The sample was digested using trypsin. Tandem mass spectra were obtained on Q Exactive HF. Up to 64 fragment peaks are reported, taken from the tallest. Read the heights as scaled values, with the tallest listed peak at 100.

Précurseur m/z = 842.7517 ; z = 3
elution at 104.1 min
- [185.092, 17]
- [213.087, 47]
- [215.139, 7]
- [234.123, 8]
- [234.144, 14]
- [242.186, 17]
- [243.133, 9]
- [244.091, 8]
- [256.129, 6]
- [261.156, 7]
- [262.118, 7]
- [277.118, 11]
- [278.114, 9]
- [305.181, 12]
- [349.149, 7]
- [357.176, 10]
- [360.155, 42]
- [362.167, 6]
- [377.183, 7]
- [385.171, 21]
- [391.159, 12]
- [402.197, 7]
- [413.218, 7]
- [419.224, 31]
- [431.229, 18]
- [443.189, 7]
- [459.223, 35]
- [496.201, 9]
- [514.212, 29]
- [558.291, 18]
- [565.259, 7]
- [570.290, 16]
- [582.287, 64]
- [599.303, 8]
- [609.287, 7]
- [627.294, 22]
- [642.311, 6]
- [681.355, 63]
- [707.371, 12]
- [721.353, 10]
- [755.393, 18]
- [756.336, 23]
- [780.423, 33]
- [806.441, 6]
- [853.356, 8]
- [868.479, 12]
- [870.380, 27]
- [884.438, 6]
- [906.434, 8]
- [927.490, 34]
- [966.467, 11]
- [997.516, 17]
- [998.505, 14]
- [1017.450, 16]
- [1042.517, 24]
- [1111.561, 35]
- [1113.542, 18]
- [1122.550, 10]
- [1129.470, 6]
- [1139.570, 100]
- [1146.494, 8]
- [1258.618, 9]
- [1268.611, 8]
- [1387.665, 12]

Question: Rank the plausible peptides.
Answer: IKPSAEELENFEPDFVVYNASK, probability 99%

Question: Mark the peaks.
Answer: 185.09: int PS; 213.09: int PD; 215.14: int EL-CO; 234.12: int NF-CO; 234.14: y2; 242.19: b2; 243.13: int EL; 244.09: int EN; 256.13: int PSA; 262.12: int NF; 277.12: int FE; 278.11: int YN; 305.18: y3; 349.15: int YNA; 357.18: int LEN; 360.16: int PDF; 362.17: int DFV; 377.18: int VYN; 385.17: int PSAE; 391.16: int ENF; 402.20: y4-NH3; 419.22: y4; 459.22: int PDFV; 514.21: int PSAEE; 558.29: int PDFVV; 565.26: y5-NH3; 570.29: y10^2+; 582.29: y5; 627.29: int PSAEEL; 681.36: y6; 721.35: int PDFVVY; 755.39: b7; 780.42: y7; 868.48: b8; 927.49: y8; 997.52: b9; 1042.52: y9; 1111.56: b10; 1122.55: y10-NH3; 1139.57: y10; 1258.62: b11; 1268.61: y11; 1387.67: b12

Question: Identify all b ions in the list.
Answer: b2, b7, b8, b9, b10, b11 and b12.

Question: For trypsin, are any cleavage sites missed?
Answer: No missed cleavages.

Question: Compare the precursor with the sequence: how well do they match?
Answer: m/z calculated: 842.7515. Resulting error: +0.3 ppm.